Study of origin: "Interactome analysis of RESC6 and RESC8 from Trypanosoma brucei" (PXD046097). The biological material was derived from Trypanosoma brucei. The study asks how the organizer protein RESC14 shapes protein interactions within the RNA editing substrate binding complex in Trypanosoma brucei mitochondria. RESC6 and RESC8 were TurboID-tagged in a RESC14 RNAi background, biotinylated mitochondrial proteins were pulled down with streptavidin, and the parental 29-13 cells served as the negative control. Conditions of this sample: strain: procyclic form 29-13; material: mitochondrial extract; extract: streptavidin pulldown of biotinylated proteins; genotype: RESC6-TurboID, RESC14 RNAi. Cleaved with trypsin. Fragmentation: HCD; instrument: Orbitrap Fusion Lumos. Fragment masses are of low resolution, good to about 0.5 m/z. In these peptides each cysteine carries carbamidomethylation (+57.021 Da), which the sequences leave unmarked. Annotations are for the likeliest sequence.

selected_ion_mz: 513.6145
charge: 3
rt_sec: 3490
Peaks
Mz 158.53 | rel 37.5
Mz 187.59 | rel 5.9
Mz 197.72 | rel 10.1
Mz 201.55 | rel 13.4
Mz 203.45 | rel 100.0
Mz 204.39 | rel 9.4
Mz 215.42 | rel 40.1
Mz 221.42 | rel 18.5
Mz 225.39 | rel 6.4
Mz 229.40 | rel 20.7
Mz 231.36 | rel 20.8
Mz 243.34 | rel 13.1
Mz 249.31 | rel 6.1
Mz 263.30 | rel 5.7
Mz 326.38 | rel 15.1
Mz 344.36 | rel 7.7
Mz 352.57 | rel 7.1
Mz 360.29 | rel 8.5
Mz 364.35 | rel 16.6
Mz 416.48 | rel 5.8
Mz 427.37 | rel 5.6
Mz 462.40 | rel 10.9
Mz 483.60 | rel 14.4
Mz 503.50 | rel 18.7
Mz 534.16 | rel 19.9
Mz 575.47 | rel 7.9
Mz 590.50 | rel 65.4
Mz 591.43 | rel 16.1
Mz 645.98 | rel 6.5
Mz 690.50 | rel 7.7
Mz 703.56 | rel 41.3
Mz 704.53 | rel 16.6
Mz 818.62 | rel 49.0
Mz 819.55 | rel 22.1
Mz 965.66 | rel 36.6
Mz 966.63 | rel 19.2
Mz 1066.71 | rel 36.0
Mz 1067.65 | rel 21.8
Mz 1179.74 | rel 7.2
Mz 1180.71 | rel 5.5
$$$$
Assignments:
- y3, 416.48
- y4, 503.50
- y5, 590.50
- y6, 703.56
- y7, 818.62
- y8, 965.66
- y8++, 483.60
- y9, 1066.71
- y9++, 534.16
- y10, 1179.74
- b2, 231.36
- b3, 360.29
- y11-H2O++, 645.98
- y5 13C, 591.43
- y7 13C, 819.55
- y8 13C, 966.63
- y9 13C, 1067.65
- y10 13C, 1180.71
Candidate sequences:
- MVELTFDLSSLRK | secure, 99%
Monoisotopic mass: 1537.8174 Da
Mass error: +2.8 ppm
Bonds covered: 9 of 12
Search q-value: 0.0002
Protein match: Acetyl-CoA carboxylase, putative (Tb08.10K10.720, Q57YR7)
Position in protein: 1259-1271
Measured neutral mass: 1537.822 Da
Order taken from the database: M1-V2, L11-K13